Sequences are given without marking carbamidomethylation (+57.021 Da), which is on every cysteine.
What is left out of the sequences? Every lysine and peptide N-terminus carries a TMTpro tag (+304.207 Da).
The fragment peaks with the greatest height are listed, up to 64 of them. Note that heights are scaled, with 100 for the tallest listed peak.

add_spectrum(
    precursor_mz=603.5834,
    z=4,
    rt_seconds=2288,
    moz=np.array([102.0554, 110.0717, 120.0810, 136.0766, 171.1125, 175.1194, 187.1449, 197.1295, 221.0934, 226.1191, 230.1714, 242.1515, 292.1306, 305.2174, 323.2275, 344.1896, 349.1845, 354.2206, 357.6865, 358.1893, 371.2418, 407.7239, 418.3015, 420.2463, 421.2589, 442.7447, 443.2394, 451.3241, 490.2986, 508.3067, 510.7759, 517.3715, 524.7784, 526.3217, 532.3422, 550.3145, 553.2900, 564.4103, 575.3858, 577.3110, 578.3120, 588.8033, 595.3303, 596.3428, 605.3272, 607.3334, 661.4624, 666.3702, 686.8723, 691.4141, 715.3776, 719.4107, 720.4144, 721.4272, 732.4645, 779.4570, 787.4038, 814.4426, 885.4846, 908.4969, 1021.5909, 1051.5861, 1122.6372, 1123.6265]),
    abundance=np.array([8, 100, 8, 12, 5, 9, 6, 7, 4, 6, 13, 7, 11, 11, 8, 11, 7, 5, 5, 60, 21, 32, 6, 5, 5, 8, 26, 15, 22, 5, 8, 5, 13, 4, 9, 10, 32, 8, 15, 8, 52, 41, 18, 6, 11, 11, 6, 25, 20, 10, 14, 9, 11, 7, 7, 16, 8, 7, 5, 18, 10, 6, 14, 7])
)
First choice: GSEHVAYGAITLELASHPVR
ID confidence: very strong
Runners-up: none
Formula: C101[13C]7H172N28[15N]2O32; Calculated monoisotopic mass: 2410.2929 Da; Intensity explained: 70%; Bond coverage: 16 of 19; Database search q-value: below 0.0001; Protein: Metabotropic glutamate receptor 3 (Grm3, Q9QYS2); Protein positions: 312-331; Residues the ladder does not order: G1-E3, P18-V19
Matched peaks: {"110.0717": "immonium H", "358.1893": "b4++", "578.3120": "b3", "588.8033": "b9++", "407.7239": "b5++", "553.2900": "b8++", "443.2394": "b6++", "666.3702": "y6", "371.2418": "y3", "686.8723": "b11-H2O++", "595.3303": "y5", "908.4969": "y8", "779.4570": "y7", "1122.6372": "y10", "715.3776": "b4", "524.7784": "b7++", "136.0766": "immonium Y", "292.1306": "internal AYG", "305.2174": "tag ion", "550.3145": "a3", "1021.5909": "y9", "175.1194": "y1", "102.0554": "immonium E", "814.4426": "b5", "197.1295": "internal PV", "349.1845": "b4-H2O++", "242.1515": "internal GAI", "354.2206": "y3-NH3", "171.1125": "internal VA", "508.3067": "y4", "885.4846": "b6", "221.0934": "internal YG"}

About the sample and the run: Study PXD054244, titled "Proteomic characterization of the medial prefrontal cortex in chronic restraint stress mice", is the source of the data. Sampled organism(s): Mus musculus. Sample details: material: medial prefrontal cortex. The protease here was trypsin. Run on Orbitrap Fusion Lumos.